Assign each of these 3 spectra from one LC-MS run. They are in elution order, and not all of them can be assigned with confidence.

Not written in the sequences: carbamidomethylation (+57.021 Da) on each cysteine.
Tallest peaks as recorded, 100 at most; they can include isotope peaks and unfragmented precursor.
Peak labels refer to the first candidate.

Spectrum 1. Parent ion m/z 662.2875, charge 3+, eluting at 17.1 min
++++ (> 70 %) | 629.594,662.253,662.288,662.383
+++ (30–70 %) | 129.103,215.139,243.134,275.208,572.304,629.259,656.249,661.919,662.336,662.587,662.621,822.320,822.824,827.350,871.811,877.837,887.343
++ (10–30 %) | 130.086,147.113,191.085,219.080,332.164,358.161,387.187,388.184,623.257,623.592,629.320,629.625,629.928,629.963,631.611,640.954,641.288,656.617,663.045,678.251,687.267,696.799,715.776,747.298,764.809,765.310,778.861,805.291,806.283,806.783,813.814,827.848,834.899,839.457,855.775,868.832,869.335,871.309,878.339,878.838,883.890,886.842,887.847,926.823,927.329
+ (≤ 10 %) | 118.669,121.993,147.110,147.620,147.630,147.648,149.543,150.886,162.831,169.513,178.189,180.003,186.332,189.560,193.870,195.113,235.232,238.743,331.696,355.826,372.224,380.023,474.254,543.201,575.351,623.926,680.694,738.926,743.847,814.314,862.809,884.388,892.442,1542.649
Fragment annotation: 129.103 = y1-H2O, 130.086 = y1-NH3, 147.113 = y1, 191.085 = a2, 219.080 = b2, 332.164 = b3, 572.304 = y6, 629.625 = prec-H3PO4+++, 629.963 = prec-H3PO4+++ M+1, 640.954 = prec-CH4SO+++, 641.288 = prec-CH4SO+++ M+1, 656.617 = prec-NH3+++, 662.288 = prec+++, 696.799 = y13++, 747.298 = b14-NH3++, 827.350 = y16++, 827.848 = y16++ M+1, 834.899 = y17-H3PO4++, 883.890 = y17++, 884.388 = y17++ M+1
Candidates, best first:
1) M(+15.99)ALSSSHSSEGRS(+79.97)PPSSGK | 0.50
2) M(+15.99)ALSSSHS(+79.97)SEGRSPPSSGK | 0.20
3) M(+15.99)ALSSSHSS(+79.97)EGRSPPSSGK | 0.10
Observed mass: 1983.841 Da

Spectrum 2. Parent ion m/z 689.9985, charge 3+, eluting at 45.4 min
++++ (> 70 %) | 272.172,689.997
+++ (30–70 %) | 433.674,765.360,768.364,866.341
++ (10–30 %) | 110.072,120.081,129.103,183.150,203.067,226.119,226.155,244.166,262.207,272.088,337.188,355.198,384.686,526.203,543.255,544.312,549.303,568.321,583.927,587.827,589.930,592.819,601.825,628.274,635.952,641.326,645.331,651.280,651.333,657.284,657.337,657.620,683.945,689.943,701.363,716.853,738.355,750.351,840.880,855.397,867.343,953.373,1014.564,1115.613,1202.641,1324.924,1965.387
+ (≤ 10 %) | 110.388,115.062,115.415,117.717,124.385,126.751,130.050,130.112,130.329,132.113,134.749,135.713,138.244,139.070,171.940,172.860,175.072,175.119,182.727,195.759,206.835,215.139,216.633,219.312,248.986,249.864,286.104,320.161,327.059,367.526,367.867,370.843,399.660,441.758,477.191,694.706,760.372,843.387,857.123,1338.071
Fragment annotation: 120.081 = immonium F, 175.072 = internal SS, 175.119 = y1, 203.067 = internal DS, 226.119 = internal PQ, 226.155 = b2, 272.172 = y2, 337.188 = b3-H2O, 355.198 = b3, 384.686 = y7-H3PO4++, 433.674 = y7++, 477.191 = y8++, 526.203 = y4, 543.255 = y5-H3PO4, 549.303 = b10-H2O++, 592.819 = b11-H2O++, 601.825 = b11++, 657.337 = prec-H3PO4+++, 689.997 = prec+++, 768.364 = y7-H3PO4, 855.397 = y8-H3PO4, 866.341 = y7, 867.343 = y7 M+1, 953.373 = y8, 1014.564 = b9, 1115.613 = b10, 1202.641 = b11
Candidates, best first:
1) KPEKPLFSSTSPQDSS(+79.97)PR | 0.98
Modified residues: phosphorylation on S16
Cleavages seen: 8 of 17
Observed mass: 2066.974 Da

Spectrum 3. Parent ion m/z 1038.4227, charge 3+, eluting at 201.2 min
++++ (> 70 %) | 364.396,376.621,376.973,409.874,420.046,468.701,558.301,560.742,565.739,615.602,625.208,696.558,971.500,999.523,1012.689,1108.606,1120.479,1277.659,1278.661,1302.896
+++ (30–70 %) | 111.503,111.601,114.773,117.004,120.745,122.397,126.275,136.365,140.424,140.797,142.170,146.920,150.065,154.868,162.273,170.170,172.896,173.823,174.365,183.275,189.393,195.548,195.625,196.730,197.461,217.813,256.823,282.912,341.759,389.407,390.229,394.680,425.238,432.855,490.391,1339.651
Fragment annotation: 468.701 = y9++, 558.301 = y6, 560.742 = y11++, 1120.479 = y11
Candidates, best first:
1) TISIDENM(+15.99)EPS(+79.97)PTGDFYPSPNS(+79.97)PAAGSR | 0.20
2) T(+79.97)ISIDENM(+15.99)EPSPTGDFYPSPNS(+79.97)PAAGSR | 0.10
3) TISIDENM(+15.99)EPSPTGDFY(+79.97)PSPNS(+79.97)PAAGSR | 0.10
4) TIS(+79.97)IDENM(+15.99)EPSPTGDFYPSPNS(+79.97)PAAGSR | 0.10
Observed mass: 3112.246 Da

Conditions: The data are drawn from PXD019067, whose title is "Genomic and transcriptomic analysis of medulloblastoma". The sample originates from Mus musculus. The study asks how loss of the nuclear-envelope phosphatase CTDNEP1 drives MYC-amplified medulloblastoma. Label-free phosphoproteomics compared primary cerebellar neural progenitor cells from Ctdnep1 conditional knockout mice with control mice to find candidate CTDNEP1 substrates. Digestion enzyme: trypsin. The experiment used LTQ Orbitrap Elite as its mass spectrometer.